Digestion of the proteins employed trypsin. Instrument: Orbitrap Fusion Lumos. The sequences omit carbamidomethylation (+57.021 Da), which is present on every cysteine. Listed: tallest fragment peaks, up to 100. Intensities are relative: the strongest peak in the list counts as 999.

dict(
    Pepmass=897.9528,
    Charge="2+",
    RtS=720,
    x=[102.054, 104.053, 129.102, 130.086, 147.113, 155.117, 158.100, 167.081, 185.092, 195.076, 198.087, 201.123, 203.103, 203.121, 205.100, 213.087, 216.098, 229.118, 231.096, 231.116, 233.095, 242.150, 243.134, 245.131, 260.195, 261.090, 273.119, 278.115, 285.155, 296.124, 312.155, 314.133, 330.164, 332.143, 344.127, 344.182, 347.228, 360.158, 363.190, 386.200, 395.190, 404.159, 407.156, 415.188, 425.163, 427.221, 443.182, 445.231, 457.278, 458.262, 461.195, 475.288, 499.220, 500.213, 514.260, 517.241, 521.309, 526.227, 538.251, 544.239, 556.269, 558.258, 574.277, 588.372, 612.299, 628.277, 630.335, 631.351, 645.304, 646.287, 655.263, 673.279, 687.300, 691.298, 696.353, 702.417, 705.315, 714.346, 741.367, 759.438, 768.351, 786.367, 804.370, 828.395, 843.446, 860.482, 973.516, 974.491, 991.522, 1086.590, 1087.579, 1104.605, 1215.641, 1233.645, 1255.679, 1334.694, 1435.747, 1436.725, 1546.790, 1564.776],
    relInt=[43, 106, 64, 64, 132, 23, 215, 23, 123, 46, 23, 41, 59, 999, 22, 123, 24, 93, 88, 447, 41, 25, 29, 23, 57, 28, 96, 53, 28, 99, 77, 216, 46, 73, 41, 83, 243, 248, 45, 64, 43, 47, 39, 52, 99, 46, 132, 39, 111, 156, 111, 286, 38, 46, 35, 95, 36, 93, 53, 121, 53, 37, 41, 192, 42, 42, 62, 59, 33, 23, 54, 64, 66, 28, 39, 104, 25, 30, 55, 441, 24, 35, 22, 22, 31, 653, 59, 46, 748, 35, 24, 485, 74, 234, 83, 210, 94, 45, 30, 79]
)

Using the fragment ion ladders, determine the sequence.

Converting the precursor at m/z 897.9528 (2+) to neutral mass gives 1793.891 Da.

The y series is read from the C-terminus and starts from water plus a proton (19.018):
y1 147.113: +128.095 = K
y2 260.195: +113.082 = L/I
y3 347.228: +87.033 = S
y4 475.288: +128.060 = Q
y5 588.372: +113.084 = L/I
y6 702.417: +114.045 = N
y7 759.438: +57.021 = G
y8 860.482: +101.044 = T
y9 991.522: +131.040 = M
y10 1104.605: +113.083 = L/I
y11 1233.645: +129.040 = E
y12 1334.694: +101.049 = T
y13 1435.747: +101.053 = T
y14 1564.776: +129.029 = E
Intact peptide (MH+) less the final y ion: 230.12 = a gap that could be M + V

The b-ion series, read from the N-terminus, with a start of 1.007 (one proton):
b2 231.116: +230.109 = a gap that could be E + T, or M + V
b3 360.158: +129.042 = E
b(n) 691.298: +331.140 = residues left unassigned
b(n) 804.370: +113.072 = L/I

What the steps support is [230.109 Da]ETTELMTGNLQSLK; they leave the rest open. Leu and Ile weigh the same, so both are written L.

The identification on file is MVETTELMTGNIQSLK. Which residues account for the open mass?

MV weighs 230.109, for the gap of 230.109.
Total: 1793.890 Da calculated, 1793.891 Da from the precursor.

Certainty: 99%
Annotation: {"a2": 203.121, "y9": 991.522, "y8": 860.482, "y10": 1104.605, "b2": 231.116, "y7": 759.438, "y4": 475.288, "b3": 360.158, "y3": 347.228, "y11": 1233.645, "int(ETT-H2O)": 314.133, "y12": 1334.694, "y5": 588.372, "y4-NH3": 458.262, "y1": 147.113, "int(ET-H2O)": 213.087, "int(TT-H2O)": 185.092, "b5-H2O": 544.239, "y4-H2O": 457.278, "M immonium": 104.053, "y6": 702.417, "int(TGN)": 273.119, "y13": 1435.747, "int(VE)": 229.118, "int(ET)": 231.096, "int(TEL)": 344.182, "y14": 1564.776, "int(VET-H2O)": 312.155, "y11-H2O": 1215.641, "int(ETT)": 332.143, "int(TGNI)": 386.200, "y1-NH3": 130.086, "b6-H2O": 673.279, "y1-H2O": 129.102, "y9-H2O": 973.516, "int(TT)": 203.103, "y2": 260.195, "int(MTGN)": 404.159, "y9-NH3": 974.491, "int(VET)": 330.164, "E immonium": 102.054, "int(SL)": 201.123, "int(MT)": 233.095, "int(TTEL)": 445.231, "y10-H2O": 1086.590, "b7-H2O": 786.367, "y8-NH3": 843.446, "y14-H2O": 1546.790, "int(EL)": 243.134, "int(GNI)": 285.155, "b6": 691.298, "int(IQ)": 242.150, "y10-NH3": 1087.579, "int(QS)": 216.098, "int(QS-H2O)": 198.087, "int(LM)": 245.131, "b7": 804.370, "int(MT-CO)": 205.100}